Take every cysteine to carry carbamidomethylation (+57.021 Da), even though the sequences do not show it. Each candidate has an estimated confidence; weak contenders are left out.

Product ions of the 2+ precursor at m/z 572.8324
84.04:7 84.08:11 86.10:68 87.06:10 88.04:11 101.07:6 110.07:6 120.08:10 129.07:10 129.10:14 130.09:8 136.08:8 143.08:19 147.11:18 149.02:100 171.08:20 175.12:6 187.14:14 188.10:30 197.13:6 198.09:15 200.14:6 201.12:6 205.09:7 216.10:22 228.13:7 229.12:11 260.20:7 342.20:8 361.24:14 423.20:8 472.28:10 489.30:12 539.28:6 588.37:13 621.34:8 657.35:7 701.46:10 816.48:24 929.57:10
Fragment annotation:
147.11 y1 +K
260.20 y2 +L
361.24 y3 +T
489.30 y4 +Q
588.37 y5 +V
701.46 y6 +L
816.48 y7 +D
929.57 y8 +L
216.10 b2 +NT
129.10 y1-H2O
130.09 y1-NH3
472.28 y4-NH3
198.09 b2-H2O
539.28 b5-H2O
87.06 a1
188.10 a2
200.14 VQ-CO internal
201.12 LD-CO internal
228.13 VQ internal
229.12 LD internal
342.20 LDL internal
84.04 imm. Q-NH3
84.08 imm. K-NH3
86.10 imm. L/I
88.04 imm. D
101.07 imm. Q
Likeliest peptide: NTLDLVQTLK
How sure: 0.99
Modified residues: none; Molecular formula: C50H89N13O17; Theoretical neutral mass: 1143.6499 Da; Precursor mass error: +0.3 ppm; Matched intensity: 61%; Bonds covered: 8 of 9; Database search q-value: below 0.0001; Precursor neutral mass: 1143.650 Da

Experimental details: This sample is of Schistosoma mansoni origin. Digestion: trypsin.